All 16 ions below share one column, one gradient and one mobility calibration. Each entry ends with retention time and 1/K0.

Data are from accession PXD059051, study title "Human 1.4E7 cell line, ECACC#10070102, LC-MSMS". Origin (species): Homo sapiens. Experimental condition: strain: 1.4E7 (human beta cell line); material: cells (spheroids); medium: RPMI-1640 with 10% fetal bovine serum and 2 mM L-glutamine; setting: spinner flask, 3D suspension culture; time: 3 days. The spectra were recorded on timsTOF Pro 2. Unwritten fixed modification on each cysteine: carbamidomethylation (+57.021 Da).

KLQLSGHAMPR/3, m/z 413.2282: 10.4 min, 1/K0 0.759
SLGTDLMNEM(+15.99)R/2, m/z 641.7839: 21.5 min, 1/K0 0.917
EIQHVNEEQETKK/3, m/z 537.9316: 5.2 min, 1/K0 0.788
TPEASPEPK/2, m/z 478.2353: 5.8 min, 1/K0 0.795
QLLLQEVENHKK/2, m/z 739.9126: 17.5 min, 1/K0 1.021
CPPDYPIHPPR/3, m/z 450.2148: 15.9 min, 1/K0 0.761
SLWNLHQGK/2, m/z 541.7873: 18.2 min, 1/K0 0.866
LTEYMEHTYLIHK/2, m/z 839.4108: 19.6 min, 1/K0 1.079
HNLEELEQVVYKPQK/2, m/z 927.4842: 25.2 min, 1/K0 1.207
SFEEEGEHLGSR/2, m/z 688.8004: 12.2 min, 1/K0 0.977
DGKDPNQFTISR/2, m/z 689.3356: 14.0 min, 1/K0 0.943
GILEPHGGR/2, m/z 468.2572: 23.7 min, 1/K0 0.789
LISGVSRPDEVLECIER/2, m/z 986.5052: 31.6 min, 1/K0 1.187
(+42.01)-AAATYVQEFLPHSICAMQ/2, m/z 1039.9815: 32.4 min, 1/K0 1.205
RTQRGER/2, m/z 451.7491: 6.9 min, 1/K0 0.776
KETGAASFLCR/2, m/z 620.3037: 15.8 min, 1/K0 0.897